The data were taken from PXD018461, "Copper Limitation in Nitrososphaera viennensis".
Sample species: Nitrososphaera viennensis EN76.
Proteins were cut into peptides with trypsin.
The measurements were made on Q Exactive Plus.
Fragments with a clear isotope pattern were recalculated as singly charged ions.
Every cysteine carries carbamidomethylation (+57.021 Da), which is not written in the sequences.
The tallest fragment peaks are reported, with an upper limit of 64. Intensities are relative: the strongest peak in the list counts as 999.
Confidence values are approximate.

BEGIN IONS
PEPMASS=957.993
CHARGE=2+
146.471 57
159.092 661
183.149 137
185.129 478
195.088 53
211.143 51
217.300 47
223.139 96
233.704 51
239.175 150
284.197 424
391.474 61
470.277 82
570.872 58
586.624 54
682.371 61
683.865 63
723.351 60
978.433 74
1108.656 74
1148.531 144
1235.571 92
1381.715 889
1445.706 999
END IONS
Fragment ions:
1445.706  y13
1381.715  y13-CH4SO
159.092  W immonium
185.129  b2
284.197  b3
1148.531  y10
183.149  internal PL-CO
1235.571  y11
470.277  b4
978.433  y8
723.351  y13++
211.143  internal PL
Sequence: IAVWPLSGLYSATYAM(+15.99)R (confidence 90%)
Molecular formula: C89H135N21O24S
Monoisotopic mass: 1913.9710 Da
Bond coverage: 6 of 16
Source protein: Putative isocitrate lyase /carboxyphosphonoenolpyruvate phosphonomutase (NVIE_004460, A0A060HM36)
Residues: 235-251
Protein's organism: Nitrososphaera viennensis
Order not shown by the fragments: I1-A2, P5-L6, G8-L9, Y10-R17